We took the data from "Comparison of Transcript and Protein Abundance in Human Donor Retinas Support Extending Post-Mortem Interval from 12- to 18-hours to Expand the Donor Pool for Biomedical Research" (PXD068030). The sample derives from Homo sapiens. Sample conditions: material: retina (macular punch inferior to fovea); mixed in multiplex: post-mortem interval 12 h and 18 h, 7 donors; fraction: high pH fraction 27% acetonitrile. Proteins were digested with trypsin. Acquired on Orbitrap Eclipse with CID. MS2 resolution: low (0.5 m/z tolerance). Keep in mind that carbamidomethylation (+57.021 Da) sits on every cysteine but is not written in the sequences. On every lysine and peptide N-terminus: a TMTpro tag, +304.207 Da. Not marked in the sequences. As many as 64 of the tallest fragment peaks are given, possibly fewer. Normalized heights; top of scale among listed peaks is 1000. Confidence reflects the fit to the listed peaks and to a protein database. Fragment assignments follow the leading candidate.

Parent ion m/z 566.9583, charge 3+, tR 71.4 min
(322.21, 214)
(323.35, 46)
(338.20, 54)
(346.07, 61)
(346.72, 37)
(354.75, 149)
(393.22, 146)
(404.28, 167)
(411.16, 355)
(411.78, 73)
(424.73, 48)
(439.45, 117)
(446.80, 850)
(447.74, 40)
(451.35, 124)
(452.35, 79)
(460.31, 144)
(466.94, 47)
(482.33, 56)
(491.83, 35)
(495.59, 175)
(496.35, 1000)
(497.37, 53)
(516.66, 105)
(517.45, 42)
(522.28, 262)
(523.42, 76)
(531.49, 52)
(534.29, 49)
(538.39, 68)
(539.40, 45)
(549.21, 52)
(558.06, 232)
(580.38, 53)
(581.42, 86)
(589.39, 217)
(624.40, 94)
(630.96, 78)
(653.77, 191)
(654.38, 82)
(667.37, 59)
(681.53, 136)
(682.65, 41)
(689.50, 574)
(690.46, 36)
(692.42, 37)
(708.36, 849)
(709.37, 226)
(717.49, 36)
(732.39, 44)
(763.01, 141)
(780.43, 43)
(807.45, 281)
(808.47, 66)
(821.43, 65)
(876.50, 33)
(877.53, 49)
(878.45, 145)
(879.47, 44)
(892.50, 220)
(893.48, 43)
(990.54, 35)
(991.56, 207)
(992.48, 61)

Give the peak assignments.
  322.21 y2
  354.75 y5++
  393.22 y3
  404.28 b1 or y6++
  411.16 b4++
  446.80 b5++
  496.35 b6++
  522.28 y4
  523.42 y4 13C
  589.39 b7++
  653.77 b8++
  689.50 b9++
  692.42 b3
  708.36 y5
  709.37 y5 13C
  763.01 b10++
  807.45 y6
  808.47 y6 13C
  821.43 b4
  878.45 y7
  879.47 y7 13C
  892.50 b5
  893.48 b5 13C
  991.56 b6
  992.48 b6 13C

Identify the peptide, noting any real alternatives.
VCQEAVWEAFR
Estimated confidence: confident

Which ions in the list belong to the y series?
y2, y3, y4, y5, y6 and y7.

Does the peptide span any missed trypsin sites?
Zero.

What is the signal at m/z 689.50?
m/z 689.50 is labelled b9++, which refers to the first 9 residues (VCQEAVWEA), charge 2+.

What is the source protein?
Interphotoreceptor matrix proteoglycan 2 (IMPG2, Q9BZV3), residues 112 to 122.